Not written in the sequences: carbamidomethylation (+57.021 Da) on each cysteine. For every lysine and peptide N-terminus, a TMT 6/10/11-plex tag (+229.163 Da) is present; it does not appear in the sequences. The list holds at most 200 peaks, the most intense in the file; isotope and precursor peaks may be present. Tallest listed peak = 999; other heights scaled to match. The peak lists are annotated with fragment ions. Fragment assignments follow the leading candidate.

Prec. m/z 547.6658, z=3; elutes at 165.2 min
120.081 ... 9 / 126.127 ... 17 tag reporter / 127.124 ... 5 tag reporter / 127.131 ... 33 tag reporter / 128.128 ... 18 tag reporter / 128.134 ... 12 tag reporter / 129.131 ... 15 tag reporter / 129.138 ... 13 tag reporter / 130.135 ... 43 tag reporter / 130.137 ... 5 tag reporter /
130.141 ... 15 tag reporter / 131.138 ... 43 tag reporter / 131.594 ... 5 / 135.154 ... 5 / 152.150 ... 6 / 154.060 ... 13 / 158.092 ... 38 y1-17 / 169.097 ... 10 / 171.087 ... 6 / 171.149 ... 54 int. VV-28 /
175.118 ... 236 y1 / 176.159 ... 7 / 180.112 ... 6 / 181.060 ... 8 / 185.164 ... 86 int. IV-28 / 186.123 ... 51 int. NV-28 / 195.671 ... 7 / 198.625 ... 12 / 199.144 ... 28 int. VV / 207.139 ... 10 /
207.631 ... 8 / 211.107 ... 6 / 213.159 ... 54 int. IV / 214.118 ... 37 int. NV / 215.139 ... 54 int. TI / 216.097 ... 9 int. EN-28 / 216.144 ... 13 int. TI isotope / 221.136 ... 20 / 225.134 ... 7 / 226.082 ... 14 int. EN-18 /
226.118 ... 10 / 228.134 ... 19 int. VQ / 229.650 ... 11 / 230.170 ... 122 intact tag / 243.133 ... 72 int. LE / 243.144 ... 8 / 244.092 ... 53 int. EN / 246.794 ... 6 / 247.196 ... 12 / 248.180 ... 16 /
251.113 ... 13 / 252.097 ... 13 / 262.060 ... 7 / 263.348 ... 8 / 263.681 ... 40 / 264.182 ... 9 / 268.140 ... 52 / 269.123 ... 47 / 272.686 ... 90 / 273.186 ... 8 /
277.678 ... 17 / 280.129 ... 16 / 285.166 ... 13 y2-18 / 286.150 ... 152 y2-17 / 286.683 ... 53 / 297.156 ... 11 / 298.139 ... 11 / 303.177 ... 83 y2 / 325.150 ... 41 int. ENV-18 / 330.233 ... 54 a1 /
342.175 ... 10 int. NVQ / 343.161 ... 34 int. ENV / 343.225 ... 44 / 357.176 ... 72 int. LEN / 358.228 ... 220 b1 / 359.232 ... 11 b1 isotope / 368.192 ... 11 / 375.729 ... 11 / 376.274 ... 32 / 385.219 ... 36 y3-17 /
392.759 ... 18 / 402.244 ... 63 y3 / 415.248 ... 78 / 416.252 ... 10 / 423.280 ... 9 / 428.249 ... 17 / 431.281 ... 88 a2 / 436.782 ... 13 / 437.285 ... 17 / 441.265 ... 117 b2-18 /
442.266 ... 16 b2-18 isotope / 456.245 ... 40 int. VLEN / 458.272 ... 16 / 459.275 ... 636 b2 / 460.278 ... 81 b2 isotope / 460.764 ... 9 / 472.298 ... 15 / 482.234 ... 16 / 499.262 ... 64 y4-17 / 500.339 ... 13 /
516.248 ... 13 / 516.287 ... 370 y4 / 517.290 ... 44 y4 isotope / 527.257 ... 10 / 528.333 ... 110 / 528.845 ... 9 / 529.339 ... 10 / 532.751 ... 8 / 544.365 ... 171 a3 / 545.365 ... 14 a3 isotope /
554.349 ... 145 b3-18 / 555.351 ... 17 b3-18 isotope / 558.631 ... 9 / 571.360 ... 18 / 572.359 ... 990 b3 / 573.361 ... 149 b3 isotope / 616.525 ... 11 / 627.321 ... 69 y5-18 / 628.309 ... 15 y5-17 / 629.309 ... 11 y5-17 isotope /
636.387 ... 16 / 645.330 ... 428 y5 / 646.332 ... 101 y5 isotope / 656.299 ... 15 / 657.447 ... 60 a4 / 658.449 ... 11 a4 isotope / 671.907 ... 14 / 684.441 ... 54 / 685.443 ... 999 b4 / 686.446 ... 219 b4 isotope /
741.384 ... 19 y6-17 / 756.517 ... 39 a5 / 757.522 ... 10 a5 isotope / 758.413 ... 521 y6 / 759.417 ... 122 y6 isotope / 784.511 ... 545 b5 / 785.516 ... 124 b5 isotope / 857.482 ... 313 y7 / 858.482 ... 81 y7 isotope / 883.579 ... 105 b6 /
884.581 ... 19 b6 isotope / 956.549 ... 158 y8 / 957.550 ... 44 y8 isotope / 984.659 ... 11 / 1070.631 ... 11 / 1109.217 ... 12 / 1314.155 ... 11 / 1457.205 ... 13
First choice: QTIIVVLENVQR (almost certain)
Chemical formula: C70[13C]4H130N19[15N]O21
Precursor mass error: -4.2 ppm
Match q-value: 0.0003
Source protein: Apolipoprotein B-100 (APOB, P04114)
Position in protein: 2086-2097
Organism: Homo sapiens
Measured neutral mass: 1639.976 Da
Residues whose order the peaks leave open: none

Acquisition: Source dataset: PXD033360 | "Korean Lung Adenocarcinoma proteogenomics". The sample is from Homo sapiens. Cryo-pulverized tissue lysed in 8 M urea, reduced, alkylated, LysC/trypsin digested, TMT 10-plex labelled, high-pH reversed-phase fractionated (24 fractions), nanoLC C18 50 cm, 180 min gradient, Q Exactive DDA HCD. The protease here was trypsin. The measurements used Q Exactive as the mass spectrometer and HCD for fragmentation.